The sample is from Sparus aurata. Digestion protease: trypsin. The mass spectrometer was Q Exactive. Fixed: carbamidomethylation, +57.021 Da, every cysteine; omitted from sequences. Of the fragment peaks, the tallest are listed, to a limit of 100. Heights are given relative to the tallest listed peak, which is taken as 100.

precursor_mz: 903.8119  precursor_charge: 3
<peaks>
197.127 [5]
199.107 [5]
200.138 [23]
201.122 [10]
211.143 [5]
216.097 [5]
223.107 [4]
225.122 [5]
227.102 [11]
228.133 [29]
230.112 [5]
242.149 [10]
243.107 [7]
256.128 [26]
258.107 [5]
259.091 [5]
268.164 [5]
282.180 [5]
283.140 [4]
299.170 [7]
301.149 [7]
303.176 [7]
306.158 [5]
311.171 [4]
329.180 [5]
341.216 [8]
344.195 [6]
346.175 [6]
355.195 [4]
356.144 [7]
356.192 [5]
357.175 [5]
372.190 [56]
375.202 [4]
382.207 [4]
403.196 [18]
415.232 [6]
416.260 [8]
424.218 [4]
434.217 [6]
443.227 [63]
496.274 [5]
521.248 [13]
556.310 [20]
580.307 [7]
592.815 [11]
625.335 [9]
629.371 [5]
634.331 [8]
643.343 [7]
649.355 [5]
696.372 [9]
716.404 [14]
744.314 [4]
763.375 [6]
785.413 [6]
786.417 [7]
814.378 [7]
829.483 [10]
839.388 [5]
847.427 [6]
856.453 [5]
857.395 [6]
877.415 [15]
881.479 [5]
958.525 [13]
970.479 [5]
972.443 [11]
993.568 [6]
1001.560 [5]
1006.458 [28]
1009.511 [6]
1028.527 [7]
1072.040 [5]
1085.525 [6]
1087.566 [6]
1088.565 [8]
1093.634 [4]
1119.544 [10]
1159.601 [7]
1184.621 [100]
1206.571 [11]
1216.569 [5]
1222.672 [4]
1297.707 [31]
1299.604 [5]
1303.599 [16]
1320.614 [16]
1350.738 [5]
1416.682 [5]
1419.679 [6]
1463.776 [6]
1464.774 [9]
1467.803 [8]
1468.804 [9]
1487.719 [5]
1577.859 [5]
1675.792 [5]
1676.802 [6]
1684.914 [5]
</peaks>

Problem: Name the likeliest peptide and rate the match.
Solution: (pyro)-QLFALSAAAEEQGILPEELSNVIQR [near certain]

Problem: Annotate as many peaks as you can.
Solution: a2 (197.127); PE-CO internal (199.107); LS internal (201.122); LP internal (211.143); b2 (225.122); PE internal (227.102); SAA internal (230.112); IQ internal (242.149); EQ internal (258.107); EE internal (259.091); SNV-H2O internal (283.140); QGI internal (299.170); SNV internal (301.149); y2 (303.176); VIQ internal (341.216); a3 (344.195); PEE internal (356.144); b3 (372.190); a4 (415.232); y3 (416.260); b4 (443.227); b5 (556.310); y10²⁺ (592.815); b6-H2O (625.335); y5 (629.371); b6 (643.343); y11²⁺ (649.355); b7-H2O (696.372); y6 (716.404); b8 (785.413); y7 (829.483); b9 (856.453); y8 (958.525); y9 (1087.566); y9+i (1088.565); y10 (1184.621); y11 (1297.707); b13 (1299.604); y13 (1467.803); y13+i (1468.804); y14-H2O (1577.859)

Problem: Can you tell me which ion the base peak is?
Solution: It is y10 at m/z 1184.621: the last 10 residues (PEELSNVIQR), charge 1+.

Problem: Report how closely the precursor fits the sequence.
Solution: Calculation gives m/z 903.8080, hence an error of +4.3 ppm.

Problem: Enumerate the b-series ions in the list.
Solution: b2, b3, b4, b5, b6, b8, b9 and b13.